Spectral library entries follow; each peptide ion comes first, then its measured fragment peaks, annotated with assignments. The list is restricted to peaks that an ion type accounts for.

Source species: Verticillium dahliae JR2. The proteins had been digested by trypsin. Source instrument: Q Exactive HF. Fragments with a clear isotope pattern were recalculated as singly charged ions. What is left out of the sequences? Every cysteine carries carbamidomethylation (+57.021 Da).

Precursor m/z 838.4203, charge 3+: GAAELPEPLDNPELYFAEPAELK
200.103 19 b3
201.088 23 AE internal
227.102 26 PE internal
260.197 15 y2
298.139 25 AEP internal
326.170 23 PLD internal
329.145 35 b4
340.188 16 ELP internal
414.235 19 a5
424.219 16 b5-H2O
440.213 16 PLDN internal
442.230 31 b5
454.230 15 NPEL internal
552.264 19 PEPLD internal
557.330 100 y5
666.311 29 PEPLDN internal
686.372 22 y6
757.411 67 y7
904.478 69 y8
1067.540 63 y9
1107.527 18 b11
1180.627 27 y10
1333.626 15 b13
1406.717 21 y12
1845.925 21 y16
Confidence: 99%

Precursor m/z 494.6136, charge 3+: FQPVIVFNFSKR
120.081 100 imm. F
169.134 47 PV-CO internal
175.119 13 y1
185.165 11 VI-CO internal
197.129 48 PV internal
213.160 6 VI internal
259.108 15 b2-NH3
276.134 22 b2
310.212 22 PVI internal
390.245 6 y3
409.282 5 PVIV internal
537.315 6 y4
634.330 4 y5-NH3
651.358 15 y5
781.402 2 y6-NH3
798.427 46 y6
897.495 44 y7
1010.579 45 y8
1109.645 10 y9
1206.701 9 y10
Confidence: 99%

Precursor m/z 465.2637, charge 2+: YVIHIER
72.081 10 imm. V
84.045 2 imm. E-H2O
86.097 26 imm. L/I
110.072 16 imm. H
136.076 75 imm. Y
175.119 26 y1
223.156 7 IH-CO internal
235.144 79 a2
251.150 15 IH internal
263.139 35 b2
304.161 7 y2
350.219 1 VIH internal
364.235 4 IHI internal
383.733 4 y6 2+
417.246 30 y3
513.283 2 b4
537.279 4 y4-NH3
554.305 100 y4
667.389 89 y5
766.451 6 y6
Confidence: 99%

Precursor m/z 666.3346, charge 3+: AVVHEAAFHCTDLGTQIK
143.118 69 a2
147.113 31 y1
171.113 65 b2
237.135 35 VH internal
260.196 32 y2
267.109 30 HE internal
379.245 15 a4
407.240 20 b4
536.286 21 b5
546.326 31 y5
607.319 16 b6
659.411 53 y6
678.358 43 b7
726.343 20 b13 2+
731.356 20 y13 2+
754.859 19 b14 2+
774.439 22 y7
795.884 30 y14 2+
825.425 62 b8
864.414 53 y15 2+
875.480 56 y8
962.482 22 b9
1035.515 76 y9
1172.572 67 y10
1338.589 68 b12
1572.752 35 y14-H2O
1591.747 64 b15-H2O
1727.817 100 y15
1826.886 78 y16
1996.999 62 p
Confidence: 99%

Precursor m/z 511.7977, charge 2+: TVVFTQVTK
72.081 10 imm. V
74.061 4 a1
84.045 2 imm. Q-NH3
84.081 2 imm. K-NH3
101.071 8 imm. Q
120.081 5 imm. F
129.102 6 y1-H2O
130.087 1 y1-NH3
147.113 2 y1
173.128 100 a2
201.123 39 b2
219.150 5 VF-CO internal
230.114 5 TQ internal
230.150 2 y2-H2O
247.145 4 VF internal
248.162 4 y2
300.191 3 b3
329.181 4 TQV internal
347.230 4 y3
348.193 2 VFT internal
359.171 2 FTQ-H2O internal
377.181 4 FTQ internal
457.276 1 y4-H2O
475.287 3 y4
476.247 5 VFTQ internal
576.336 11 y5
723.404 18 y6
822.472 29 y7
Confidence: 99%